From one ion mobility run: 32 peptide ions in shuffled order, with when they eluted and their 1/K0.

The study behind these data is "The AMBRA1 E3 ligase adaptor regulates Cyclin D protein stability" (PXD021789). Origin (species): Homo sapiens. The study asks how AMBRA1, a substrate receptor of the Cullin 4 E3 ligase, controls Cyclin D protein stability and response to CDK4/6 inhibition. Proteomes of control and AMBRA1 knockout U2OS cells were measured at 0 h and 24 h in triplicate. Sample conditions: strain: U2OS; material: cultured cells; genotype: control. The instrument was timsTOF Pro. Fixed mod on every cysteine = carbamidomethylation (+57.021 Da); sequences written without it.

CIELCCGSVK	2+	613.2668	12.6	0.917
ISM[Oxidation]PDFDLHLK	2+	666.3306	19.8	0.985
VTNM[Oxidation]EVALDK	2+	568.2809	15.4	0.888
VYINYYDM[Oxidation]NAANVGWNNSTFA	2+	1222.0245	27.3	1.265
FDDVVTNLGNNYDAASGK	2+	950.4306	19.4	1.125
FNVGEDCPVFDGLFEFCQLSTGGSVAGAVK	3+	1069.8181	37.9	1.204
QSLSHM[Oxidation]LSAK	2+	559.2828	4.8	0.888
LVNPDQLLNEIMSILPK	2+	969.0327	47.0	1.184
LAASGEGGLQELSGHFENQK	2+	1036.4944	19.0	1.271
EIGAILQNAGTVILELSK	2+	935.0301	38.8	1.153
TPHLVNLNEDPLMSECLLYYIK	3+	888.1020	33.5	1.023
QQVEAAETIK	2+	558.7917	7.3	0.893
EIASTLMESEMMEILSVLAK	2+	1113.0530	46.9	1.234
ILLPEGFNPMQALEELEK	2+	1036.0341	40.0	1.208
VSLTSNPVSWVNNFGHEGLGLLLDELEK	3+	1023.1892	43.1	1.081
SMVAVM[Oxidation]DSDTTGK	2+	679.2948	8.5	0.961
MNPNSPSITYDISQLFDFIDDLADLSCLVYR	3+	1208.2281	47.2	1.267
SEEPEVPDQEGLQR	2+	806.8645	12.9	1.023
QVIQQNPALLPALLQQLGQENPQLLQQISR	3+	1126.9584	40.0	1.137
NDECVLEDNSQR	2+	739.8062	8.3	0.983
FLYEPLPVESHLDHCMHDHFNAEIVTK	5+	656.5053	23.9	0.959
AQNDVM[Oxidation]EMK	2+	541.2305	1.3	0.866
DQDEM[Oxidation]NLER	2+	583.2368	2.7	0.861
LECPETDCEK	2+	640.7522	5.6	0.945
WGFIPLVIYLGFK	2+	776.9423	44.1	1.024
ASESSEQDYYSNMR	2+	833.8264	10.5	1.028
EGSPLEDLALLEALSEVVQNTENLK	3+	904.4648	46.8	1.100
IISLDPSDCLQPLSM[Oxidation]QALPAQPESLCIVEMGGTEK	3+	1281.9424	33.3	1.181
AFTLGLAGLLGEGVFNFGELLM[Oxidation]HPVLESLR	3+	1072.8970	46.9	1.130
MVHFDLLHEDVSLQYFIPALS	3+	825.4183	38.4	0.934
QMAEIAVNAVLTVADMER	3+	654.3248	35.2	0.949
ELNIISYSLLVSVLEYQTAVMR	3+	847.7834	46.8	1.081